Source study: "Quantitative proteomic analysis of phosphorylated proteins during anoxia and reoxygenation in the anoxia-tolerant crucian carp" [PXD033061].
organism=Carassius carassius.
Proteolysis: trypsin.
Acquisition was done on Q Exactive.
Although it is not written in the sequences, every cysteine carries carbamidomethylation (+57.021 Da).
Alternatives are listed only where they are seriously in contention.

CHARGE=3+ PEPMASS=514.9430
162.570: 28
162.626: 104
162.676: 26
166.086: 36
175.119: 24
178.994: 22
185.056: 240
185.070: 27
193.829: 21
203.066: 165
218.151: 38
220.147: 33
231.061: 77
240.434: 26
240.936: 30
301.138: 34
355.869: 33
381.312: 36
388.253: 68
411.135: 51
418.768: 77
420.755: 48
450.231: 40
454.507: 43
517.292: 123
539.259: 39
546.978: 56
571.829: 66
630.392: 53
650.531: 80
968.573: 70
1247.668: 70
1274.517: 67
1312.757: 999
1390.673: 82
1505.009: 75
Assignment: DDGIRPGTTLEGLAK, probability 0.90
Molecular formula: C65H111N19O24; Monoisotopic mass: 1541.8049 Da; Intensity explained: 52%; Cleavages seen: 6 of 14; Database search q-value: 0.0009; Measured neutral mass: 1541.807 Da
Peak assignments: 203.07 a2+, 218.15 y2+, 231.06 b2+, 388.25 y4+, 517.29 y5+, 539.26 b5-H2O+, 571.83 y11++, 630.39 y6+, 1312.76 y13+